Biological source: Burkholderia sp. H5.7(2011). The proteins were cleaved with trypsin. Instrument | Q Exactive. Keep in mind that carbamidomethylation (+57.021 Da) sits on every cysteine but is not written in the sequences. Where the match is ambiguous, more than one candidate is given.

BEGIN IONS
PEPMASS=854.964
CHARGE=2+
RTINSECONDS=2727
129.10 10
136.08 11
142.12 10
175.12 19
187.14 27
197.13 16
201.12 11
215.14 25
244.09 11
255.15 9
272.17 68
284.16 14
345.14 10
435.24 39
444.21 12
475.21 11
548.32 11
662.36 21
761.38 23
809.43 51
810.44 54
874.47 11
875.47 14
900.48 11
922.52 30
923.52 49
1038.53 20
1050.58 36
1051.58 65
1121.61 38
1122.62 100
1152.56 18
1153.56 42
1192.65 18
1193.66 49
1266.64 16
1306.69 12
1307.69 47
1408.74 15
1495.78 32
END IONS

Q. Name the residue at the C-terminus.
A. The residue is arginine (R).

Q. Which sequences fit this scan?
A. ITSTNAAQIFNLYPR 0.99

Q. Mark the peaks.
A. 272.17: y2; 809.43: y6; 435.24: y3; 1121.61: y9; 1050.58: y8; 922.52: y7; 187.14: a2; 215.14: b2; 662.36: y5; 175.12: y1; 1192.65: y10; 197.13: b2-H2O; 284.16: b3-H2O; 1306.69: y11; 136.08: Y immonium; 548.32: y4; 900.48: b9; 255.15: y2-NH3
Probable co-eluting peptide: VTDQIDYLSAIEEGR [z=2] - 201.12: b2; 444.21: b4; 761.38: y7; 874.47: y8; 1152.56: y10